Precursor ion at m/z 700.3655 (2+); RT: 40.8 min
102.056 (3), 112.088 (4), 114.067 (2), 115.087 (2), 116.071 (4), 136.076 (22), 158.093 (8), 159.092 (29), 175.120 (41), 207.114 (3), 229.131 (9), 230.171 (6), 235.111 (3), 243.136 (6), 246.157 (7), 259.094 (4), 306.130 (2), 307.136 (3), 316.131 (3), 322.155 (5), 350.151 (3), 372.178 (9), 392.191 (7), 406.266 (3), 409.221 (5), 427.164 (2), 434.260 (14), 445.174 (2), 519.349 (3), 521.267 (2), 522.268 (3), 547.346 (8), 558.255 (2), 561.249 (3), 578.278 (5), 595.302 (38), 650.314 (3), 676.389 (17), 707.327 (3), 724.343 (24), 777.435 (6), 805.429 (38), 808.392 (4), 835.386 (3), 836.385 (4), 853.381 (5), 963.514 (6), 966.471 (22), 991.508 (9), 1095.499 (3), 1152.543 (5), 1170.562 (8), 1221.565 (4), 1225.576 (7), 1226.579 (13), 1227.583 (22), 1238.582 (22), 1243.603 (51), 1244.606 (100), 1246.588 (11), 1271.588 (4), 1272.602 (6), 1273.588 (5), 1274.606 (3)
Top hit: (+304.21)-ELEEWYAR
Confidence in the match: very high
Modified residues: a TMTpro tag on the N-terminus
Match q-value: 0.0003
Stretches of unproven order: none
Annotated peaks:
175.120 y1
805.429 b4
595.302 y4
159.092 imm(W)
724.343 y5
136.076 imm(Y)
966.471 y7
676.389 b3
434.260 b1
372.178 LEE internal
991.508 b5
229.131 y2-NH3
158.093 y1-NH3
547.346 b2
392.191 y3-NH3
246.157 y2
963.514 a5
777.435 a4
243.136 LE internal
853.381 y6
578.278 y4-NH3
322.155 WY-CO internal
409.221 y3
259.094 EE internal
112.088 imm(R-NH3)
316.131 EW internal
102.056 imm(E)
350.151 WY internal
519.349 a2
207.114 YA-CO internal
235.111 YA internal
406.266 a1
558.255 LEEW internal
427.164 EEW-H2O internal
445.174 EEW internal

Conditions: The sample was obtained from Mus musculus. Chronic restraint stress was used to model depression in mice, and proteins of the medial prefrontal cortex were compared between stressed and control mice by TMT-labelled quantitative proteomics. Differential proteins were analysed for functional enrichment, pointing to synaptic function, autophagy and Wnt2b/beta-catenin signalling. Sample conditions: material: medial prefrontal cortex. Cleaved with trypsin. MS/MS acquired on Orbitrap Fusion Lumos.